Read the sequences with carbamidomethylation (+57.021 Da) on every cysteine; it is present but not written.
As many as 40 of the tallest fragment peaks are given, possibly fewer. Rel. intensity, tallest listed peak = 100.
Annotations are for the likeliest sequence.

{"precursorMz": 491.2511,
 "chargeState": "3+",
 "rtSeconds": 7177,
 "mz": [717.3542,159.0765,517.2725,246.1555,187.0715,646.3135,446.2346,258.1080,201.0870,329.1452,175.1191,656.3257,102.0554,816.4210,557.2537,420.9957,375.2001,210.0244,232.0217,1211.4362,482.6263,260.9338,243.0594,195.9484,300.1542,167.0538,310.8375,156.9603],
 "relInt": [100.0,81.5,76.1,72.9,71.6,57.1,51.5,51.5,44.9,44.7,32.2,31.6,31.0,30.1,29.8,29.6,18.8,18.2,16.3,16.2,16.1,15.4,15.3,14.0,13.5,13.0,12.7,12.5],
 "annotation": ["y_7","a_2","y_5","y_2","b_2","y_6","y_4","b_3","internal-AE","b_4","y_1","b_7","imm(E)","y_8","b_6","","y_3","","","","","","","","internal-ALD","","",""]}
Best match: DAAALDVVAEAAEAR
ID confidence: almost certain, 99%
Molecular formula: C61H102N18O24; Calculated monoisotopic mass: 1470.7314 Da; Precursor mass error: +0.0 ppm; Explained intensity: 82%; From protein: Uncharacterized protein (CHLRE_03g145867v5, A0A2K3DVD3); Taxon: Chlamydomonas reinhardtii; Precursor neutral mass: 1470.731 Da

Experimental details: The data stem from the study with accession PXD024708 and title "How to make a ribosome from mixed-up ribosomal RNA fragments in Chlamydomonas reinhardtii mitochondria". Sampled organism(s): Chlamydomonas reinhardtii. Protease for the digest: trypsin. The mass spectrometer was Q Exactive.